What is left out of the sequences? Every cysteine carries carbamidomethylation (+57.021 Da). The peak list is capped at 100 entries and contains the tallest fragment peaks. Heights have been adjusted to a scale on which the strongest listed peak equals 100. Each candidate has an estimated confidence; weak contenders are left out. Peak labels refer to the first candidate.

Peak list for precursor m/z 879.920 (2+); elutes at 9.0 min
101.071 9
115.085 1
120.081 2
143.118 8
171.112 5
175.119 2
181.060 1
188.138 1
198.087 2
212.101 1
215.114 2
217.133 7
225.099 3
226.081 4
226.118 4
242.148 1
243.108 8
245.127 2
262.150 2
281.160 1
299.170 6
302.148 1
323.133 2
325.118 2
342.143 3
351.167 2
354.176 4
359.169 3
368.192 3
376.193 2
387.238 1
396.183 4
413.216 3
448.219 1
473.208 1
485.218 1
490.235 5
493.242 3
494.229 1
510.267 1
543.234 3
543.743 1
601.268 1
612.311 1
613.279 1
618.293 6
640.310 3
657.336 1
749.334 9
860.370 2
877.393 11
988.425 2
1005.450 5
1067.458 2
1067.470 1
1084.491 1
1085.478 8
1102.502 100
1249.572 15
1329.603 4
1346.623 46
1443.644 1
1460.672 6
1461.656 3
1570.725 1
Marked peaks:
| m/z | ion |
|---|---|
| 101.07 | immonium Q |
| 120.08 | immonium F |
| 143.12 | a2 |
| 171.11 | b2 |
| 175.12 | y1 |
| 212.10 | int NP |
| 215.11 | int QN-CO |
| 226.12 | int PQ |
| 242.15 | int LQ |
| 243.11 | int QN |
| 245.13 | y2-NH3 |
| 262.15 | y2 |
| 281.16 | b3-H2O |
| 299.17 | b3 |
| 354.18 | int PQQ |
| 359.17 | y3-NH3 |
| 376.19 | y3 |
| 396.18 | b4-NH3 |
| 413.22 | b4 |
| 473.21 | y4-NH3 |
| 485.22 | int PQQM |
| 490.24 | y4 |
| 493.24 | b5-NH3 |
| 494.23 | y8-H2O²⁺ |
| 510.27 | b5 |
| 601.27 | y5-NH3 |
| 613.28 | int PQQMQ |
| 618.29 | y5 |
| 640.31 | b6-NH3 |
| 657.34 | b6 |
| 749.33 | y6 |
| 860.37 | y7-NH3 |
| 877.39 | y7 |
| 988.43 | y8-NH3 |
| 1005.45 | y8 |
| 1084.49 | y9-H2O |
| 1085.48 | y9-NH3 |
| 1102.50 | y9 |
| 1249.57 | y10 |
| 1329.60 | y11-NH3 |
| 1346.62 | y11 |
| 1443.64 | y12-NH3 |
| 1460.67 | y12 |
| 1570.73 | y13-H2O |
Potential peptides:
1) GLQNPFPQQMQNNSR: 99%
Matched intensity: 87% | Observed mass: 1757.825 Da | Order taken from the database: G1-L2

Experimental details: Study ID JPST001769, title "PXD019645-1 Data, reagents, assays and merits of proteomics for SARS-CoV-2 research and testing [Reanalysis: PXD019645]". The protease here was trypsin. Tandem mass spectra were obtained on Orbitrap Fusion Lumos.